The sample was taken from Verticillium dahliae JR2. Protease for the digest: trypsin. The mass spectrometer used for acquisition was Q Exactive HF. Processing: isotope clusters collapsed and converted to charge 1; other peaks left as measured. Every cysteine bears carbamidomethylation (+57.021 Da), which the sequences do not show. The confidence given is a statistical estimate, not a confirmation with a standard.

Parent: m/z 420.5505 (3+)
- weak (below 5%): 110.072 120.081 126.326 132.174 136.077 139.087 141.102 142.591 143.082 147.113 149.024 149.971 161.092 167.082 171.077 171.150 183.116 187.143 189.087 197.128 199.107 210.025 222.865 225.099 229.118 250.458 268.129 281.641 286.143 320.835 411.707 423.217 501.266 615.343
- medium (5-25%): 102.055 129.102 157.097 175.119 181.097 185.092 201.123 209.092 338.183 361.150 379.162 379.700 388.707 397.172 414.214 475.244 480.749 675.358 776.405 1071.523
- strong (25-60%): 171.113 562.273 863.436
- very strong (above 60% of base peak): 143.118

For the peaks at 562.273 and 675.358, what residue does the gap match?
Delta = 113.085; match: leucine or isoleucine (L/I) (residue mass 113.084).

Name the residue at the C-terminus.
Arginine, symbol R.

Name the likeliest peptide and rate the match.
AVEPSTLSHYR, probability 0.99

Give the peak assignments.
175.119 → y1
338.183 → y2
475.244 → y3
562.273 → y4
281.641 → y4^2
675.358 → y5
776.405 → y6
388.707 → y6^2
863.436 → y7
480.749 → y8^2
320.835 → y8^3
171.113 → b2
379.700 → y6-H2O^2
423.217 → y7-H2O^2
1071.523 → y9-H2O
143.118 → a2
157.097 → int(PS-CO)
161.092 → int(ST-CO)
167.082 → int(PS-H2O)
171.077 → int(ST-H2O)
185.092 → int(PS)
189.087 → int(ST)
201.123 → int(LS)
225.099 → int(SH)
229.118 → int(VE)
268.129 → int(PST-H2O)
286.143 → int(PST)
102.055 → E immonium
110.072 → H immonium
136.077 → Y immonium